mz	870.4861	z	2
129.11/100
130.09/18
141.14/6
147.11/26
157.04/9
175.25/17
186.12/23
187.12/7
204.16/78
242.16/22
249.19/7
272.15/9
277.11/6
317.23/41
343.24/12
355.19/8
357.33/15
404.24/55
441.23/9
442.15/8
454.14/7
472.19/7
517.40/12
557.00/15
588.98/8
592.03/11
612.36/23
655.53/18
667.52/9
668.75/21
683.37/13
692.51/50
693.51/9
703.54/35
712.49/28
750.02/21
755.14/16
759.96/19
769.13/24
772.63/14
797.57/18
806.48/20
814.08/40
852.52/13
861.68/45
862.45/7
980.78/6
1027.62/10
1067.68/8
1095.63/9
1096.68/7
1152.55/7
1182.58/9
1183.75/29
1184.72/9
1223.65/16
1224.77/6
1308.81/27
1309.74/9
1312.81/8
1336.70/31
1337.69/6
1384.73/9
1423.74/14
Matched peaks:
* 147.11 = y1
* 204.16 = y2
* 317.23 = y3
* 404.24 = y4
* 517.40 = y5
* 1027.62 = y9
* 1183.75 = y11
* 1312.81 = y12
* 692.51 = y13 2+
* 750.02 = y14 2+
* 814.08 = y15 2+
* 242.16 = b2
* 357.33 = b3
* 1095.63 = b10
* 1223.65 = b11
* 612.36 = b11 2+
* 1336.70 = b12
* 1423.74 = b13
* 712.49 = b13 2+
* 769.13 = b14 2+
* 797.57 = b15 2+
* 129.11 = y1-H2O
* 186.12 = y2-H2O
* 683.37 = y13-H2O 2+
* 852.52 = b8-NH3
* 703.54 = b13-H2O 2+
* 861.68 = parent-H2O 2+
* 1096.68 = b10 13C
* 1184.72 = y11 13C
* 1224.77 = b11 13C
* 1337.69 = b12 13C
Putative IDs:
1) IKDAEGVRPEQISLGK (prob. 99%)
Chemical formula: C75H130N22O25
Calculated mass: 1738.9577 Da
Intensity explained: 69%
Bond coverage: 12 of 15
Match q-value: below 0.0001
From protein: Acyl CoA dehydrogenase (MSMEI_6506, I7GBF0)
Protein positions: 317-332

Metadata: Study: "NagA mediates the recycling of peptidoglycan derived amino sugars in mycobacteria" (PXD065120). Taxonomy: Mycolicibacterium smegmatis. Sample details: material: whole cells; medium: Middlebrook 7H9; time: mid-exponential phase (OD600 0.8); genotype: wild type. The proteins underwent trypsin digestion. Spectra from Orbitrap Fusion. Expect fragment mass errors of up to 0.5 m/z.